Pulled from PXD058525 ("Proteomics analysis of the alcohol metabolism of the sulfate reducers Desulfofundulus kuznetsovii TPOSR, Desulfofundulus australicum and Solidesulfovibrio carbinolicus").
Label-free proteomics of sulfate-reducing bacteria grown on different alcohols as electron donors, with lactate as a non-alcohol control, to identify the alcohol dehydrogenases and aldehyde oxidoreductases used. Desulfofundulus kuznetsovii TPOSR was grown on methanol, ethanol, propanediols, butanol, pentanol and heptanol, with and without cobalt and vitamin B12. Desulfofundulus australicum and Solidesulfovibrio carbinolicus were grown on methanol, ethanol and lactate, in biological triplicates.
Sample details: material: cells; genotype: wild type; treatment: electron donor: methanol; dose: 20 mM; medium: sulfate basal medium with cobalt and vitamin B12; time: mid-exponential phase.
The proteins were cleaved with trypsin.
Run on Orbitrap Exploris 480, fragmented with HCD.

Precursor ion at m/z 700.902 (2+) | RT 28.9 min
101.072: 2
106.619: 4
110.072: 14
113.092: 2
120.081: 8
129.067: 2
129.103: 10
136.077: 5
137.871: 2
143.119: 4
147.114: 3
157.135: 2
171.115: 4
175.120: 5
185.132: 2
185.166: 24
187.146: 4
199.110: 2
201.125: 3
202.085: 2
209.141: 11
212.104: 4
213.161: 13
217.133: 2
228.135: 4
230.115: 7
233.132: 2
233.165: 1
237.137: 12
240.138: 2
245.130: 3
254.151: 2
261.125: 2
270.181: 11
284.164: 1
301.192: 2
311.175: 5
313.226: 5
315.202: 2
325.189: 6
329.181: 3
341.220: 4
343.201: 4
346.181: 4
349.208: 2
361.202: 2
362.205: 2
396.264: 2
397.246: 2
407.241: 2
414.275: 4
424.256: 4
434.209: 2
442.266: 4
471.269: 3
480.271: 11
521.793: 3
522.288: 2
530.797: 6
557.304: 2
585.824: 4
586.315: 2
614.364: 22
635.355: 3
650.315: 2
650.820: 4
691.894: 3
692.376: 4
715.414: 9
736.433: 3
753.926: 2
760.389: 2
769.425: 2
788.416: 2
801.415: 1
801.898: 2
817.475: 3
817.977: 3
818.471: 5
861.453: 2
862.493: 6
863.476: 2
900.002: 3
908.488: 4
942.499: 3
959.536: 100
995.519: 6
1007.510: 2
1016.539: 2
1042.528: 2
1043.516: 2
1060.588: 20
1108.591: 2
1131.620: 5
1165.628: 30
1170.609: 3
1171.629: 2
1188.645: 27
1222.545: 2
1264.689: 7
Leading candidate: LVGATPFTPATGLR
Confidence: confident
Modified residues: none; Formula: C64H105N17O18; Theoretical neutral mass: 1399.7823 Da; Observed mass: 1399.789 Da
Fragment matches:
ion	m/z
y1	175.120
y6	614.364
y7	715.414
y9	959.536
y9(2+)	480.271
y10	1060.588
y10(2+)	530.797
y11	1131.620
y12	1188.645
b2	213.161
b3	270.181
b4	341.220
b5	442.266
y7-H2O(2+)	349.208
y9-NH3	942.499
y9-H2O(2+)	471.269
y10-H2O(2+)	521.793
y10-NH3(2+)	522.288
y11-H2O(2+)	557.304
y12-NH3	1171.629
y12-H2O(2+)	585.824
y12-NH3(2+)	586.315
y13-H2O(2+)	635.355
b5-H2O	424.256
b8-H2O	769.425
a2	185.166
a4	313.226
a5	414.275
prec-H2O(2+)	691.894
internal GA-CO	101.072
internal GA	129.067
internal GL-CO	143.119
internal GL	171.115
internal TP	199.110
internal GAT-H2O	212.104
internal PF-CO	217.133
internal VGA	228.135
internal GAT	230.115
internal PF	245.130
internal VGAT	329.181
internal ATGL	343.201
internal TPF	346.181
immonium F	120.081
Probably co-isolated: HVGLSGDVVYTVR (2+, m/z 701.38): b2 237.137, b4 407.241, y8 908.488, y9 995.519, y11 1165.628, y12 1264.689